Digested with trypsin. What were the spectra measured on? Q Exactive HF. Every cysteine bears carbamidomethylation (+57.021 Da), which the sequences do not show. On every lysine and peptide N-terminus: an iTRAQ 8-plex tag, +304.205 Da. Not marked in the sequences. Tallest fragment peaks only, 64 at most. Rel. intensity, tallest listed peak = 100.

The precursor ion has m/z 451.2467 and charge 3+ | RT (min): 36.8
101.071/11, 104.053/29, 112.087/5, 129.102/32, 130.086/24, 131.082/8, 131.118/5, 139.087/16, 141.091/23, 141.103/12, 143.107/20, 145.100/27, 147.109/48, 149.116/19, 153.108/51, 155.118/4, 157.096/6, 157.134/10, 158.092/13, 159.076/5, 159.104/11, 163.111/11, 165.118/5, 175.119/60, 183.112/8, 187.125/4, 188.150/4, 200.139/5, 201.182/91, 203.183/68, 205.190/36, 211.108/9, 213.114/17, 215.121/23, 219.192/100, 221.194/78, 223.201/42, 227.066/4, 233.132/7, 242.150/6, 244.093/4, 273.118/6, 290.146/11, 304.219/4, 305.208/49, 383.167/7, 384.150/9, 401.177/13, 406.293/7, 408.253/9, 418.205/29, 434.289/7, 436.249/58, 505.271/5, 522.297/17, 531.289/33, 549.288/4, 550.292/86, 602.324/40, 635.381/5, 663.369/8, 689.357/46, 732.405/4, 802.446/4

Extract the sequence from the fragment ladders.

A precursor at m/z 451.2467 with charge 3+ means a neutral mass of 1350.718 Da.

With water plus a proton (19.018) as the starting point, the y ladder from the C-terminus reads:
y1 175.119: +156.101 = R
y2 290.146: +115.027 = D
y3 418.205: +128.059 = Q
y4 531.289: +113.084 = L/I
y5 602.324: +71.035 = A
y6 689.357: +87.033 = S
y7 802.446: +113.089 = L/I
From: last y ion; to: whole peptide (MH+); difference: 549.28 = tentatively M + N, after taking off the terminal +304.21, order unknown

b ions in order from the N-terminus, measured from a proton (1.007):
b1 436.249: +435.242 = M with the terminal +304.21
b2 550.292: +114.043 = N

Peptide matched to the spectrum: MNLSAIQDR, computed mass 1350.723 Da. Note that the steps do not separate L from I.

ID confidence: 99%
Fragment ions: 101.071 = immonium Q, 104.053 = immonium M, 112.087 = immonium R-NH3, 158.092 = y1-NH3, 175.119 = y1, 273.118 = y2-NH3, 290.146 = y2, 401.177 = y3-NH3, 408.253 = a1, 418.205 = y3, 436.249 = b1, 522.297 = a2, 531.289 = y4, 550.292 = b2, 602.324 = y5, 635.381 = a3, 689.357 = y6, 732.405 = b4-H2O, 802.446 = y7